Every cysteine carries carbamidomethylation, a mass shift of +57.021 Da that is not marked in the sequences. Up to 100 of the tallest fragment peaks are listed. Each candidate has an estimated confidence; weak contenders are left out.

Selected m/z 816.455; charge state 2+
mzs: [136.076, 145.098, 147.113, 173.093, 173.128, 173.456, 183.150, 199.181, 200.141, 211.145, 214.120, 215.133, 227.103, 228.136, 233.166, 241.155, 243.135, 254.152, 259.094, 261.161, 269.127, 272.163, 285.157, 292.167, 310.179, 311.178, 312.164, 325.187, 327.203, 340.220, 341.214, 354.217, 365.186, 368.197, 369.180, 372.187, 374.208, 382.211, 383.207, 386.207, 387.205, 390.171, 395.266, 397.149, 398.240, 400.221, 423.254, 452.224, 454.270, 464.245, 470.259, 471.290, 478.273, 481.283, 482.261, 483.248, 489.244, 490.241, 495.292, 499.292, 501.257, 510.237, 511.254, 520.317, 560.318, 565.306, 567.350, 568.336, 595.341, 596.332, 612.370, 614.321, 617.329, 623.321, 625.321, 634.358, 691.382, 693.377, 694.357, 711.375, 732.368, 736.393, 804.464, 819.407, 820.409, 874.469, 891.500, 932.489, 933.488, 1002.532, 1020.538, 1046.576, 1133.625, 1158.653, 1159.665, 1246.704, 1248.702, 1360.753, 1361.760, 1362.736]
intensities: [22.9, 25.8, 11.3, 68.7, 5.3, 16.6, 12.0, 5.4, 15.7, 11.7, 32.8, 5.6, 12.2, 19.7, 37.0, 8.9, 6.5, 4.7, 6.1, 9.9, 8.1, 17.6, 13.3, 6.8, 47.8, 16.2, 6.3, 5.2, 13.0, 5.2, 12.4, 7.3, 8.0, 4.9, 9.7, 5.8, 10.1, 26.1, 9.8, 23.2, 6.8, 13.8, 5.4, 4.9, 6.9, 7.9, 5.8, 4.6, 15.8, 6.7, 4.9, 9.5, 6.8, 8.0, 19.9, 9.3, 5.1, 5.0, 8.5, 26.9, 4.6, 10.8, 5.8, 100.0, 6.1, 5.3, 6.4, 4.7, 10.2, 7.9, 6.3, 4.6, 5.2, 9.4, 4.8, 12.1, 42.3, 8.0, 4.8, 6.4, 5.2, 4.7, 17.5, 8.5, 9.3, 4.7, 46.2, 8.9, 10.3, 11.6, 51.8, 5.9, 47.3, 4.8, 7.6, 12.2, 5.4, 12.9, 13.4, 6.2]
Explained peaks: {"y1+ +K": 147.113, "y2+ +Y": 310.179, "y3+ +I": 423.254, "y4+ +P": 520.317, "y5+ +N": 634.358, "y6+ +G": 691.382, "y7+ +L": 804.464, "y8+ +S": 891.500, "y9+ +E": 1020.538, "y10+ +L": 1133.625, "y11+ +L": 1246.704, "y12+ +N": 1360.753, "b2+ +TA": 173.093, "b3+ +V": 272.163, "b4+ +N": 386.207, "b5+ +L": 499.292, "b6+ +L": 612.370, "y2-H2O+": 292.167, "y5-NH3+": 617.329, "y8-NH3+": 874.469, "y9-H2O+": 1002.532, "b3-H2O+": 254.152, "b4-H2O+": 368.197, "b4-NH3+": 369.180, "b5-H2O+": 481.283, "b5-NH3+": 482.261, "b6-NH3+": 595.341, "a2+": 145.098, "internal-PI-CO": 183.150, "internal-NL-CO": 200.141, "internal-PI": 211.145, "internal-VN": 214.120, "internal-NL": 228.136, "internal-LE": 243.135, "internal-GNP": 269.127, "internal-AVN": 285.157, "internal-NPI": 325.187, "internal-VNL": 327.203, "internal-SLGN": 372.187, "internal-PIY": 374.208, "internal-LGNP": 382.211, "internal-AVNL": 398.240, "internal-NLLE": 470.259, "imm. Y": 136.076, "y12+ isotope": 1361.760}
Leading candidate: TAVNLLESLGNPIYK, probability 0.99
Modifications: none | Formula: C74H122N18O23 | Backbone bonds with an ion: 13 of 14 | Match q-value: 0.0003 | Species: Fusobacterium nucleatum | Stretches of unproven order: T1-A2
Probably mixed in: FIEEYDPEYVLILSGDHIYK (3+), giving b2+ 261.161, y4+ 560.318, y6+ 732.368, y7+ 819.407, y8+ 932.489, y10+ 1158.653

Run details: Species: Fusobacterium nucleatum subsp. nucleatum ATCC 23726. Proteolysis: trypsin. Instrument used: Orbitrap Fusion. Fragmentation used: HCD.